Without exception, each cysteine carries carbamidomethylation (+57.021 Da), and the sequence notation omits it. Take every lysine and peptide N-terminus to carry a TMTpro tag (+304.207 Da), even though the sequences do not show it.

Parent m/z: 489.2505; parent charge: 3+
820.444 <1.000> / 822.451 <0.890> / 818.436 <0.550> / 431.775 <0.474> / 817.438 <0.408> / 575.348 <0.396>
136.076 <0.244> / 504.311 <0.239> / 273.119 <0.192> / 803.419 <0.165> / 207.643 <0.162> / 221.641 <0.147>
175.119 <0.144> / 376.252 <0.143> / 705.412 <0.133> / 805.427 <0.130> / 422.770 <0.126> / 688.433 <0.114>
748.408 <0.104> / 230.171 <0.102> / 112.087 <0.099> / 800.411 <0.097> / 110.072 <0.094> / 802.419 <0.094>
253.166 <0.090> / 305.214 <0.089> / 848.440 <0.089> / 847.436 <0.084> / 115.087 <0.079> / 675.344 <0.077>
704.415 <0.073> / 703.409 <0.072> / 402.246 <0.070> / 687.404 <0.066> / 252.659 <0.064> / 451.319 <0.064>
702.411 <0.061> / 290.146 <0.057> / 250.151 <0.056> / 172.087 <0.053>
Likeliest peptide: HGEYGTDLNR
Certainty: probable
Theoretical neutral mass: 1464.7282 Da
Error: +1.0 ppm
Intensity explained: 14%
Backbone bonds with an ion: 5 of 9
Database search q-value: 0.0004
Observed mass: 1464.730 Da
Order taken from the database: E3-Y4, G5-D7, L8-N9
What each peak is:
110.072 → H immonium
112.087 → R-NH3 immonium
136.076 → Y immonium
175.119 → y(1)
221.641 → b(1)++
250.151 → b(2)++
305.214 → tag ion
402.246 → y(3)
675.344 → y(6)

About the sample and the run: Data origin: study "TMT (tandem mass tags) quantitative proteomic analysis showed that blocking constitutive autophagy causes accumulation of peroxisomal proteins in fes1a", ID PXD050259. Sample species: Arabidopsis thaliana. The sample: material: seedlings; medium: MS solid medium. Proteins were cut into peptides with trypsin. Fragment spectra were generated by HCD and measured on Q Exactive HF.